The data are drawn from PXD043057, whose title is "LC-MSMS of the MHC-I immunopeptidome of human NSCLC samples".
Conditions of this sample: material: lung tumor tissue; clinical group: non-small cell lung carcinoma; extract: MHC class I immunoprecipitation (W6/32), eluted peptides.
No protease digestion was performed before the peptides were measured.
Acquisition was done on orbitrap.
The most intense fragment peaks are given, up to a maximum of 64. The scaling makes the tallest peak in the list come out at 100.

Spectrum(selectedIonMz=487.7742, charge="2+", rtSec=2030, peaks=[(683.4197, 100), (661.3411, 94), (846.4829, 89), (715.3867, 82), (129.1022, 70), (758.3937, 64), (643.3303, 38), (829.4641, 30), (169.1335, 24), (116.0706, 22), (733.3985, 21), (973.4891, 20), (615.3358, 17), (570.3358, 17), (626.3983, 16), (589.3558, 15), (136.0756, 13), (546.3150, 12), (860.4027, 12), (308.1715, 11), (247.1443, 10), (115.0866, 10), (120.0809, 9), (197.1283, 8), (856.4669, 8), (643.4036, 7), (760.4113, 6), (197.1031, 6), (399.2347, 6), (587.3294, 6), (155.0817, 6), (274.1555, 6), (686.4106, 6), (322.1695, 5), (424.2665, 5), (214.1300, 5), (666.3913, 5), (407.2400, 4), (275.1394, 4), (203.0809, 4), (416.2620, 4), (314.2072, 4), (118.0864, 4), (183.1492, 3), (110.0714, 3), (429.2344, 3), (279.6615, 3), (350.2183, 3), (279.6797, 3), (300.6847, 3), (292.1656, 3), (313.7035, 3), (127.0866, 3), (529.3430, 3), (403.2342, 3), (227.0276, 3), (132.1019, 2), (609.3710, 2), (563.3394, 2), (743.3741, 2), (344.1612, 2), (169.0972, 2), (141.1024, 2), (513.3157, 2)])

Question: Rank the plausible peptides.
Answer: GRKFGDPVV (prob. 0.99)

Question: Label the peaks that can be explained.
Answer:
118.09,y1
314.21,y3
429.23,y4
214.13,b2
546.32,b5
661.34,b6
758.39,b7
197.10,b2-NH3
643.33,b6-H2O
322.17,b6-H2O++
120.08,immonium F

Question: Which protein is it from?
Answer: Heat shock 70 kDa protein 1A (HSPA1A, P0DMV8), residues 75 to 83.

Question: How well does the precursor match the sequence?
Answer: The m/z should be 487.7745 in theory, so the error is -0.7 ppm.

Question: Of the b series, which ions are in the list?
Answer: b2, b5, b6 and b7.

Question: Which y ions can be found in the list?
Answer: y1, y3 and y4.